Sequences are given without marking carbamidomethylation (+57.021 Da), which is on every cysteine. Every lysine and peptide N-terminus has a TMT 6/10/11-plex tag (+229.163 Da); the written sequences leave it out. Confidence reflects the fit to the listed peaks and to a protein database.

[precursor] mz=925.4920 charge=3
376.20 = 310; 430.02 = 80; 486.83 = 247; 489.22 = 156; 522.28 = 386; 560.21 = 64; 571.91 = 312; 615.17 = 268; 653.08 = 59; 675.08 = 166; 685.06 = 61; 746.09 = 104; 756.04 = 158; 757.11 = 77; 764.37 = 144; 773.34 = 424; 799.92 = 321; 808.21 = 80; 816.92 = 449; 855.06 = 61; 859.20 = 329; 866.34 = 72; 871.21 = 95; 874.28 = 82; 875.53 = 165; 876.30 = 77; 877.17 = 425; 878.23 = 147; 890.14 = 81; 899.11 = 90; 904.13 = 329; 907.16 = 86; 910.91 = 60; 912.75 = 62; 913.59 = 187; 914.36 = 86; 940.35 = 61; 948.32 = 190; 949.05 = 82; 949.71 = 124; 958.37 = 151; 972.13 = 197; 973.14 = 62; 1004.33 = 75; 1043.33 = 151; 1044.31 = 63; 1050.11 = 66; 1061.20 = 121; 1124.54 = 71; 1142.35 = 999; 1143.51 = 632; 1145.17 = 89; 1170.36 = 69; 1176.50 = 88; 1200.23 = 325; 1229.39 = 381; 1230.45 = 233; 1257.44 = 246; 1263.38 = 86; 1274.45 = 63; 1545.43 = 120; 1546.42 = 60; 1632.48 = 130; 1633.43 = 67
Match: ENCLILAVSPANSDLAN(deam)SDALK
Match confidence: 0.95
Molecular formula: C113[13C]8H202N28[15N]2O41S; Precursor error: -1.1 ppm; Share of listed intensity explained: 69%; Cleavages seen: 15 of 21; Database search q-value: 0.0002
Annotated peaks: 376.20 -> y1 | 430.02 -> b5 2+ or y6-H2O 2+ | 489.22 -> y2 | 522.28 -> b7 2+ | 560.21 -> y3 | 615.17 -> b3-H2O or b9 2+ | 675.08 -> y4 | 746.09 -> b4 | 756.04 -> b12 2+ | 764.37 -> y13-H2O 2+ | 773.34 -> y13 2+ | 799.92 -> b13 2+ | 808.21 -> y14-NH3 2+ or y14-H2O 2+ | 816.92 -> y14 2+ | 859.20 -> b5 | 866.34 -> y15 2+ | 877.17 -> y6 | 878.23 -> y6 iso1 | 913.59 -> b15 2+ | 940.35 -> b16-H2O 2+ | 948.32 -> y7 | 958.37 -> y17 2+ | 972.13 -> b6 | 973.14 -> b6 iso1 | 1043.33 -> b7 | 1061.20 -> y8 | 1124.54 -> b8-H2O | 1142.35 -> b8 | 1176.50 -> y9 | 1200.23 -> b21 2+ | 1229.39 -> b9 | 1230.45 -> b9 iso1 | 1263.38 -> y10 | 1545.43 -> y13 | 1546.42 -> y13 iso1 | 1632.48 -> y14 | 1633.43 -> y14 iso1

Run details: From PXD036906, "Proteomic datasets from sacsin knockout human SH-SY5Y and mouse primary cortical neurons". In terms of species, the sample is from Mus musculus. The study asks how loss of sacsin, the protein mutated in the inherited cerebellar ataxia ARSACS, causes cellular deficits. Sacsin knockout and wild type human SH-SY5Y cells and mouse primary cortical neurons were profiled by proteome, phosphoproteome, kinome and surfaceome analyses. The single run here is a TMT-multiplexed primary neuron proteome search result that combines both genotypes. The sample was digested using trypsin. Dissociation method: CID. Fragment masses are of low resolution, good to about 0.5 m/z.